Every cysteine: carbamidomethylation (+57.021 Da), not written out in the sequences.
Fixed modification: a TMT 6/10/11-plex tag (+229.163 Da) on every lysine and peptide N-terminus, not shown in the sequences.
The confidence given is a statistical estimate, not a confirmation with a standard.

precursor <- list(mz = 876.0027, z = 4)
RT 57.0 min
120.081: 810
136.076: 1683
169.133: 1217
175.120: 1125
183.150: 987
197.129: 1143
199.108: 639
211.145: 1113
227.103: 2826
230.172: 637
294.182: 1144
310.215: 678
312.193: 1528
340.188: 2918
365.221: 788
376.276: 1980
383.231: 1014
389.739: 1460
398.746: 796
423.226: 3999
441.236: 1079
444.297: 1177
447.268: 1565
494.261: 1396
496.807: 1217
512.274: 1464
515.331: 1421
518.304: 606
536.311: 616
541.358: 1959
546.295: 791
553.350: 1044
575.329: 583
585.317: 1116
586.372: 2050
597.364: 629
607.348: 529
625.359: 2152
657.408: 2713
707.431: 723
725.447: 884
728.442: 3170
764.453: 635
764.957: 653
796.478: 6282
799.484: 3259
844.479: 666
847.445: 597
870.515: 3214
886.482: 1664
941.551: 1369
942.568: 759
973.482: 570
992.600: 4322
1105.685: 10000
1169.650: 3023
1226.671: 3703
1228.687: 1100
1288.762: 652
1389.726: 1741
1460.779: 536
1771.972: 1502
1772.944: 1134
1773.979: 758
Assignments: 136.076 [imm Y] | 169.133 [internal PV-CO] | 175.120 [y1] | 183.150 [internal PL-CO] | 197.129 [internal PV] | 199.108 [internal PE-CO] | 211.145 [internal PL] | 227.103 [internal PE] | 230.172 [cleaved tag] | 294.182 [internal PLT-H2O] | 310.215 [internal PVL] | 312.193 [internal PLT] | 340.188 [internal LPE] | 383.231 [internal TAIP] | 441.236 [internal PELT] | 444.297 [y4] | 512.274 [internal PELTA] | 515.331 [y5] | 536.311 [internal PVLPE] | 541.358 [b3] | 546.295 [internal PLTAY] | 585.317 [y13++] | 586.372 [y6] | 625.359 [internal PELTAI] | 657.408 [y7] | 707.431 [b5-H2O] | 725.447 [b5] | 728.442 [y8] | 796.478 [b6] | 799.484 [y9] | 870.515 [y10] | 886.482 [y19++] | 941.551 [y11] | 992.600 [b8] | 1105.685 [b9] | 1169.650 [y13] | 1226.671 [y14] | 1389.726 [y15] | 1460.779 [y16] | 1771.972 [y19]
Match: TPLPSAPVLPELTAIPLTAYGPMAAAAAAAAVVR, probability 99%
Formula: C158[13C]4H267N38[15N]O44S | Error: +3.9 ppm | Backbone bonds with an ion: 19 of 33 | Residues the ladder does not order: T1-L3, P4-S5, P7-V8, P10-I15, P16-T18, P22-M23, A31-V33

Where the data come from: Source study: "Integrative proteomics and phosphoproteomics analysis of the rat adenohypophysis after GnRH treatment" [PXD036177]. The sample material stems from Rattus norvegicus. Sample details: material: adenohypophysis; multiplexed conditions: negative control and GnRH (gonadorelin) treated. Proteolysis: trypsin. Spectra were recorded on Q Exactive HF using HCD fragmentation.